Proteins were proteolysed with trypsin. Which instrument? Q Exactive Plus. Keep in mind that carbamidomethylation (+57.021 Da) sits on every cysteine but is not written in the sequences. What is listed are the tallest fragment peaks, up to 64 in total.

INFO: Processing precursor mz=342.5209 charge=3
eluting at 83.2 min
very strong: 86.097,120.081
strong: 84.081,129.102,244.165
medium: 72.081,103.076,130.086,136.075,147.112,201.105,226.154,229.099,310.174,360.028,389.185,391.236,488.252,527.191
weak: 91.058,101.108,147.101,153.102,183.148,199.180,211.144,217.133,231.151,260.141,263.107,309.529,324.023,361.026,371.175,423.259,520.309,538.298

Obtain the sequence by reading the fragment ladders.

For precursor m/z 342.5209 and charge 3+: neutral mass 1024.541 Da.

With water plus a proton (19.018) as the starting point, the y ladder from the C-terminus reads:
y1 147.112: +128.094 = K
y2 244.165: +97.053 = P
y3 391.236: +147.071 = F
y4 538.298: +147.062 = F
Last y ion to whole peptide (MH+): 487.25 = an open gap

We read the b series from the N-terminus, starting from a proton (1.007):
b2 260.141: +259.134 = a gap that fits K + M (order open)
b3 389.185: +129.044 = E
b4 488.252: +99.067 = V

Sequence with mass gaps: [259.134 Da]EVFFPK.

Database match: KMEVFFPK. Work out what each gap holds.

KM weighs 259.135, for the gap of 259.134.
Peptide mass: 1024.542 Da (calculated).

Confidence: very strong
Annotation:
V immonium: 72.081
K-NH3 immonium: 84.081
a1: 101.108
F immonium: 120.081
y1-H2O: 129.102
y1-NH3: 130.086
y1: 147.112
y2-H2O: 226.154
y2: 244.165
b2: 260.141
b3-H2O: 371.175
b3: 389.185
y3: 391.236
b4: 488.252
y4: 538.298